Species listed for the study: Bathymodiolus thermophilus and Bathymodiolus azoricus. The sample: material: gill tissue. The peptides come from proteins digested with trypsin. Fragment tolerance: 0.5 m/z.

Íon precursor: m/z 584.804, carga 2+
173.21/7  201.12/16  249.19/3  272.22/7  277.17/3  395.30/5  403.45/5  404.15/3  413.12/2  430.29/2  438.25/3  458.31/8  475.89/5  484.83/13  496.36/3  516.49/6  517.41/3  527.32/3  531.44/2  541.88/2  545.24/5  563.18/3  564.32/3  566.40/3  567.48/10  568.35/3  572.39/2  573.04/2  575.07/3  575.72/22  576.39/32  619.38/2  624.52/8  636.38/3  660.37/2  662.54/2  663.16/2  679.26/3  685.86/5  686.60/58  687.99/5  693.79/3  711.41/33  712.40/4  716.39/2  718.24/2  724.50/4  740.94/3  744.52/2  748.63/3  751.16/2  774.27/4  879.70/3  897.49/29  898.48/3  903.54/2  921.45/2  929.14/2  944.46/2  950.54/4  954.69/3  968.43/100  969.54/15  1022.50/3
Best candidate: TVAWSQTFTK
Match confidence: 99%
Runners-up: none close
Mods: none | Calculated monoisotopic mass: 1167.5924 Da | Bond coverage: 8 of 9 | Precursor neutral mass: 1167.593 Da | Order not shown by the fragments: T1-V2
Annotation: 395.30 (y3), 496.36 (y4), 711.41 (y6), 897.49 (y7), 968.43 (y8), 484.83 (y8²⁺), 201.12 (b2), 272.22 (b3), 458.31 (b4), 545.24 (b5), 921.45 (b8), 1022.50 (b9), 950.54 (y8-H2O), 527.32 (b5-H2O), 903.54 (b8-H2O), 173.21 (a2), 430.29 (a4), 575.72 (p-H2O²⁺), 712.40 (y6+i), 898.48 (y7+i), 969.54 (y8+i)